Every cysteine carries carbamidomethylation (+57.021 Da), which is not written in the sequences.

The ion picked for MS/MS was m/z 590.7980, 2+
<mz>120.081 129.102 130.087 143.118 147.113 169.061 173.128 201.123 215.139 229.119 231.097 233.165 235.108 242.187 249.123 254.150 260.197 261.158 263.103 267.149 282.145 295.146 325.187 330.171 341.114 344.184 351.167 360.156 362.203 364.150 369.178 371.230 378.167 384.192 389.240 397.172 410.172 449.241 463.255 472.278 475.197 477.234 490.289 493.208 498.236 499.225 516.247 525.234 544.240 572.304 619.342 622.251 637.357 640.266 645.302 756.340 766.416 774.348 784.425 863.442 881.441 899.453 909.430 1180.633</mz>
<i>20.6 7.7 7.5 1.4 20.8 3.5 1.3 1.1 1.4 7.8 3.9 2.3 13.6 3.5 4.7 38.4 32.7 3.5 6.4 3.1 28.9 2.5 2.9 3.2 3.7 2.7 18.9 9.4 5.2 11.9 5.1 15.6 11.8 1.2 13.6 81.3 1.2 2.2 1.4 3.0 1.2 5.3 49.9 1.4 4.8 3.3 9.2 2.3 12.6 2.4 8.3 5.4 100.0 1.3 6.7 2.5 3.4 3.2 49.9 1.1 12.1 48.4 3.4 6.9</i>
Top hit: [Gln->pyro-Glu]-QGIDFFTELK
Match confidence: 99%
Modified residues: cyclisation to pyroglutamate on the N-terminus | Calculated mass: 1179.5812 Da | Precursor error: +0.2 ppm | Share of listed intensity explained: 86% | Observed mass: 1179.581 Da | Residues whose order the peaks leave open: Q1-G2
Fragment assignments: Imm-F 120.081, y_1-18 129.102, y_1-17 130.087, y_1 147.113, b_2 169.061, int(ID-28) 201.123, int(ID) 229.119, int(TE) 231.097, int(DF-28) 235.108, y_2-18 242.187, int(FT) 249.123, a_3 254.150, y_2 260.197, int(DF) 263.103, int(FF-28) 267.149, b_3 282.145, int(FF) 295.146, int(TEL) 344.184, int(FTE-18) 360.156, a_4 369.178, y_3-18 371.230, int(FTE) 378.167, y_3 389.240, b_4 397.172, int(DFF) 410.172, y_4-18 472.278, y_4 490.289, a_5 516.247, int(FFTE) 525.234, b_5 544.240, y_5-18 619.342, y_5 637.357, y_6-18 766.416, b_7-18 774.348, y_6 784.425, y_7-18 881.441, y_7 899.453

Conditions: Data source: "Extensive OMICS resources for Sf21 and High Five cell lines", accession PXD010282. The study's record names Spodoptera frugiperda and Trichoplusia ni. Sample details: strain: High Five; material: cells; extract: tryptic peptides, high pH reversed-phase prefractionated; method: MaxQuant Andromeda peak list, HCD FTMS. Enzyme: trypsin. Processing: isotope clusters collapsed and converted to charge 1; other peaks left as measured.